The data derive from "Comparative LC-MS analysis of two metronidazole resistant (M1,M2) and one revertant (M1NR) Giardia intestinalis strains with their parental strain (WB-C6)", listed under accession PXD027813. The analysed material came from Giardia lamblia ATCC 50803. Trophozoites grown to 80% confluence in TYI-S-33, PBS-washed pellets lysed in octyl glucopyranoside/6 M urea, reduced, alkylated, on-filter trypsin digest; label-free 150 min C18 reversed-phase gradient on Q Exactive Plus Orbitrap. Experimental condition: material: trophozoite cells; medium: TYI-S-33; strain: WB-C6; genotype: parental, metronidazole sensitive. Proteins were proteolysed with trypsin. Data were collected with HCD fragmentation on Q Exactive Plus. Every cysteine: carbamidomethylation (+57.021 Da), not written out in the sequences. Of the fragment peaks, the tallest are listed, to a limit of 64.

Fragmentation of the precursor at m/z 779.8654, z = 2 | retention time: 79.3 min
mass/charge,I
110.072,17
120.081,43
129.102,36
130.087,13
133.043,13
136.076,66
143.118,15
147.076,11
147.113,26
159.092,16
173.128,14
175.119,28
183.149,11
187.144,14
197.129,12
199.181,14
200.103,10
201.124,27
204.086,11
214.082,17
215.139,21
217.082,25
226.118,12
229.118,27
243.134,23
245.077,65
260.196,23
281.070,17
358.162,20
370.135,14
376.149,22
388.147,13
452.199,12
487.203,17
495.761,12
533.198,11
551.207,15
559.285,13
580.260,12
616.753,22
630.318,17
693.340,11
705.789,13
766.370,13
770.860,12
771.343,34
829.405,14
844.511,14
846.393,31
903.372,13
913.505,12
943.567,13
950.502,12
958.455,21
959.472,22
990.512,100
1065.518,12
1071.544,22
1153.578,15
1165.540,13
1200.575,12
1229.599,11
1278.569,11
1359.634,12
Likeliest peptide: DELEIEYNYELK at M+1 (confidence 85%)
Modified residues: none
Molecular formula: C70H104N14O26
Intensity explained: 29%
Precursor neutral mass: 1557.716 Da (M+1 peak)
What each peak is: 136.076 imm. Y, 245.077 b2, 129.102 y1-H2O, 147.113 y1, 217.082 a2, 260.196 y2, 1071.544 y8, 958.455 y7, 358.162 b3, 487.203 b4, 829.405 y6, 130.087 y1-NH3, 1200.575 y9, 770.860 precursor-NH3++